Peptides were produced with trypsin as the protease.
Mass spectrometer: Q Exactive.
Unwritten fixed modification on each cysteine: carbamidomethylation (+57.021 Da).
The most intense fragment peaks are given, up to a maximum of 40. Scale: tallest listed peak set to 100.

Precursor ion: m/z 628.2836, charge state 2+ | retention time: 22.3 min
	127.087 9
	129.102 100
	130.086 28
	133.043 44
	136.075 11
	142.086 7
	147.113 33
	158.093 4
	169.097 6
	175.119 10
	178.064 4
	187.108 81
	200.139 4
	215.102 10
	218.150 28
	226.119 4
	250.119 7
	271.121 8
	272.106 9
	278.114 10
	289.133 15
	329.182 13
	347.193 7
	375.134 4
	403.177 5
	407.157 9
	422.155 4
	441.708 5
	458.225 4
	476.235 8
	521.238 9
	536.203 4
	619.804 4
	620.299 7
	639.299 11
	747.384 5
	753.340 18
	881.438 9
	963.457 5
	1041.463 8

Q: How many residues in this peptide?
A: 10 residues in total.

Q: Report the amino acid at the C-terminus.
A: Lysine, i.e. K.

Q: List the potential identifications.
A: DVCKNYEEAK (99%)

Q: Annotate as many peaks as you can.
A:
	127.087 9 [?]
	129.102 100 [y1-H2O]
	130.086 28 [y1-NH3]
	133.043 44 [imm C(cam)]
	136.075 11 [imm Y]
	142.086 7 [?]
	147.113 33 [y1]
	158.093 4 [?]
	169.097 6 [?]
	175.119 10 [?]
	178.064 4 [?]
	187.108 81 [a2]
	200.139 4 [y2-H2O]
	215.102 10 [b2]
	218.150 28 [y2]
	226.119 4 [?]
	250.119 7 [NY-CO internal]
	271.121 8 [?]
	272.106 9 [?]
	278.114 10 [NY internal]
	289.133 15 [CK internal]
	329.182 13 [y3-H2O]
	347.193 7 [y3]
	375.134 4 [b3]
	403.177 5 [CKN internal]
	407.157 9 [NYE internal]
	422.155 4 [YEE internal]
	441.708 5 [?]
	458.225 4 [y4-H2O]
	476.235 8 [y4]
	521.238 9 [y8^2]
	536.203 4 [NYEE internal]
	619.804 4 [?]
	620.299 7 [?]
	639.299 11 [y5]
	747.384 5 [?]
	753.340 18 [y6]
	881.438 9 [y7]
	963.457 5 [?]
	1041.463 8 [y8]

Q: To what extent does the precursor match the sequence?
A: Theory gives m/z 628.2848; the error is then -1.9 ppm.